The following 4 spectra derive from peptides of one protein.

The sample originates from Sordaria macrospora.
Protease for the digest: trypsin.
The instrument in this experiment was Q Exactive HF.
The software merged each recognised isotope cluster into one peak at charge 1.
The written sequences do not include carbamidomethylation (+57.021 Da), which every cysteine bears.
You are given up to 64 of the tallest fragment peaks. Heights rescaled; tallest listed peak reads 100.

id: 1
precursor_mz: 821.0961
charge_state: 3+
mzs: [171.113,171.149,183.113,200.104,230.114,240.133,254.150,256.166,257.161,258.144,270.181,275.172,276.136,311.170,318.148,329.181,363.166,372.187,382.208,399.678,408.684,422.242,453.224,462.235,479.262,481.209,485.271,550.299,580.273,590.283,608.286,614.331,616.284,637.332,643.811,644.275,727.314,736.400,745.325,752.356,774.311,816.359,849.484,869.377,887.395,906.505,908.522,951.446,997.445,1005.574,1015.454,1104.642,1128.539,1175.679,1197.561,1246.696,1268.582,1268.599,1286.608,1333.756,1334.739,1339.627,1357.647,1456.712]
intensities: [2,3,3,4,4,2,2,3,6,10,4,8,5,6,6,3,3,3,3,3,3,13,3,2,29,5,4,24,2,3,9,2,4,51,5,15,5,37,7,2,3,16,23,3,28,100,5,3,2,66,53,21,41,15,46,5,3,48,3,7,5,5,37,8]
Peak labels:
y9	906.505
y10	1005.574
b9	1015.454
y6	637.332
b12-H2O	1268.599
b11-H2O	1197.561
b10	1128.539
y7	736.400
b13	1357.647
y4	479.262
b8	887.395
y5	550.299
y8	849.484
y11	1104.642
b7	816.359
b5	644.275
y12	1175.679
y3	422.242
y2-NH3	258.144
y2	275.172
b14	1456.712
b6	745.325
y14	1333.756
y2-H2O	257.161
b3	318.148
int(QLS-H2O)	311.170
b4	481.209
b6-H2O	727.314
b13-H2O	1339.627
int(FQ)	276.136
int(AVV)	270.181
int(AQ)	200.104
a5	616.284
int(SAA)	230.114
int(VVG)	256.166
int(SAGF)	363.166
int(TAAQ)	372.187
b12	1286.608
int(QLS)	329.181
b9-H2O	997.445
y4 2+	240.133
y4-NH3	462.235
b5-CH4SO	580.273
b2	171.113
b3-CH4SO	254.150
Call: IGM(+15.99)YYTAAQLSAAVVGLVSAGFQK, 0.99

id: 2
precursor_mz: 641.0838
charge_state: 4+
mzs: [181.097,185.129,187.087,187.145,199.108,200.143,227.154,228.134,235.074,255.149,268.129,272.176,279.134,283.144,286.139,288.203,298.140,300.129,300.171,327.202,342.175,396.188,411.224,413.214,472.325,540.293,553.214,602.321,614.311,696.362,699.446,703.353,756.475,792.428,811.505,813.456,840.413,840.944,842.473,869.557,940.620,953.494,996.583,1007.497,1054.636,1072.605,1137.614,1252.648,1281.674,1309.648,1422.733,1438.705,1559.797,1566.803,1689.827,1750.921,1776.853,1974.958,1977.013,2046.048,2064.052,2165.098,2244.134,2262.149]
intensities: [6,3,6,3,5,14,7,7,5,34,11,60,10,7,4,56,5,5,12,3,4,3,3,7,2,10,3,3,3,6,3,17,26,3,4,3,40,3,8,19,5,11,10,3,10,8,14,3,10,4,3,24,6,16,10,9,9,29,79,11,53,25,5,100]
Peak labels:
y20	2262.149
y17	1977.013
a2	272.176
y2	288.203
y18	2064.052
y6	840.413
y19	2165.098
y12	1438.705
y5	703.353
y13	1566.803
y9	1137.614
b2	300.171
y7	953.494
y18-H2O	2046.048
int(PTS-H2O)	268.129
y4	540.293
y15	1750.921
int(PT-H2O)	181.097
int(PT)	199.108
y20-H2O	2244.134
int(PEA)	298.140
int(PTS)	286.139
y10	1252.648
int(AL)	185.129
int(HYHD)	553.214
int(PEAL)	411.224
Call: WLPTSPEALKGEDALIHYHDLR, 0.99

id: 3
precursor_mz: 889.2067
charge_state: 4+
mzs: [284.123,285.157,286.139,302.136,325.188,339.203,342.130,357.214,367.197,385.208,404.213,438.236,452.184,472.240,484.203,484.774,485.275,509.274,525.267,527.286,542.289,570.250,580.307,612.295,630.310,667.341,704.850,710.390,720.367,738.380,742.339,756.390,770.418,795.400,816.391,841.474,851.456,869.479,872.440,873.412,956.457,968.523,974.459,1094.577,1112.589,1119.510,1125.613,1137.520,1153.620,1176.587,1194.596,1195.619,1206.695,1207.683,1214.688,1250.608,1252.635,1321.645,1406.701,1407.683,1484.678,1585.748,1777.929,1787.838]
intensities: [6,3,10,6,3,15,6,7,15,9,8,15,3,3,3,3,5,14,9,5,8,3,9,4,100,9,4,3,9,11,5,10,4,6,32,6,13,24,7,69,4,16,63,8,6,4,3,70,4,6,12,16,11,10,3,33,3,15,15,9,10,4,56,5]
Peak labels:
y6	630.310
y10	1137.520
y8	873.412
y9	974.459
y11	1250.608
y7	816.391
b10	869.479
b5-H2O	438.236
y12	1321.645
b4-H2O	367.197
b6-H2O	509.274
b10-H2O	851.456
b9-H2O	738.380
b9	756.390
b14-H2O	1207.683
b3	286.139
b7-H2O	580.307
b8-H2O	667.341
b4	385.208
y4	404.213
b13-H2O	1094.577
a4	357.214
a10	841.474
int(PED)	342.130
b13	1112.589
y16	1787.838
b6	527.286
y6-H2O	612.295
y10-H2O	1119.510
y9-H2O	956.457
y14	1585.748
int(PEDAA)	484.203
int(LGN)	285.157
Call: EVGVAAASALVSGLGNLGSITTTYALYTGWPEDAAK, 0.99

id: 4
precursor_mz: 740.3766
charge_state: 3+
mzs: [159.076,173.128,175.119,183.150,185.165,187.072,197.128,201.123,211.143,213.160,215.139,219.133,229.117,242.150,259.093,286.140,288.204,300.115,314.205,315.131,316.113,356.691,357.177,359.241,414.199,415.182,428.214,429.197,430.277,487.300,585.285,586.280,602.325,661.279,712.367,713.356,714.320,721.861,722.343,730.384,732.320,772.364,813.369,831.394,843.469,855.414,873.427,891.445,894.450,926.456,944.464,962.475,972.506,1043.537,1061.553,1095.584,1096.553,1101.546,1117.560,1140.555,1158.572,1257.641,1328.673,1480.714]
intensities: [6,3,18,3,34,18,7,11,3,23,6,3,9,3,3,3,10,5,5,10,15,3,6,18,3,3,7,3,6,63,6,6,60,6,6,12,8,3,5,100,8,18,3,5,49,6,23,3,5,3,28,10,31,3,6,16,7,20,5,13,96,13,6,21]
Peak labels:
y7	730.384
y11	1158.572
y5	487.300
y6	602.325
y8	843.469
a2	185.165
y9	972.506
b11-H2O	944.464
b2	213.160
b10-H2O	873.427
y10	1101.546
y1	175.119
y3	359.241
int(GE)	187.072
int(GEE)	316.113
y12	1257.641
y11-H2O	1140.555
y7-NH3	713.356
int(VT)	201.123
int(DGAA)	315.131
y2	288.204
b11	962.475
int(SA)	159.076
y7-H2O	712.367
y7-NH3 2+	357.177
b12	1061.553
y13	1328.673
y4	430.277
b3	314.205
b12-H2O	1043.537
int(IQ)	242.150
int(VGEE)	415.182
int(GEEI)	429.197
y7-H2O 2+	356.691
int(EE)	259.093
int(VT-CO)	173.128
b10	891.445
int(VGE)	286.140
int(IQDG)	414.199
Call: IVTSSGSSATAVGEEIQDGAALR, 0.99

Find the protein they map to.
Major facilitator superfamily (MFS) profile domain-containing protein (SMACR_08346, A0A8S8ZNA1).

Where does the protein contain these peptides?
IGMYYTAAQLSAAVVGLVSAGFQK (201-224), WLPTSPEALKGEDALIHYHDLR (275-296), EVGVAAASALVSGLGNLGSITTTYALYTGWPEDAAK (444-479), IVTSSGSSATAVGEEIQDGAALR (520-542).

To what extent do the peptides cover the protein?
Of the 558 residues in the protein, the peptides cover 105, or 19%.